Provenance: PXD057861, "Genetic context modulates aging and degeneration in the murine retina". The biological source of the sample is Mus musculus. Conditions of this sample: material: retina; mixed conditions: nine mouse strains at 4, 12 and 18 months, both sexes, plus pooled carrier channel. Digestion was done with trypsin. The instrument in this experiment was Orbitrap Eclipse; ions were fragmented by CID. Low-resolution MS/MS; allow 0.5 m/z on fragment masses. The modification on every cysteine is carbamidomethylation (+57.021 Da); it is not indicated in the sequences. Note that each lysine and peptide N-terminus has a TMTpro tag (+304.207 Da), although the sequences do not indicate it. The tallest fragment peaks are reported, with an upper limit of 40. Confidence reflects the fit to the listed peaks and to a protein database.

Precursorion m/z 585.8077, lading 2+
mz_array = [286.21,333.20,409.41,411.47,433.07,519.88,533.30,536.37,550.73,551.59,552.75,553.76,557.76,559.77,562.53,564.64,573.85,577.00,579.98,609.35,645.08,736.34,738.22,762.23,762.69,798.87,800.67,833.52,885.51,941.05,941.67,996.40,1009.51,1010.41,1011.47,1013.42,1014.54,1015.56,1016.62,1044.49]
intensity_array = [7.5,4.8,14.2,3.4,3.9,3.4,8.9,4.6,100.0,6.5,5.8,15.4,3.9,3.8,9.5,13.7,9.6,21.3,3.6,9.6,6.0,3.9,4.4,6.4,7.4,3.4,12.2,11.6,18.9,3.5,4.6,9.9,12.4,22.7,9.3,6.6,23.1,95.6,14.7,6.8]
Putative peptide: QEAEAYR (possible, 60%)
Fragment matches:
| m/z | ion |
|---|---|
| 409.41 | y3 |
| 562.53 | b2 |
| 577.00 | precursor-18^2 |
| 609.35 | y5 |
| 762.69 | b4 |
| 833.52 | b5 |
| 996.40 | b6 |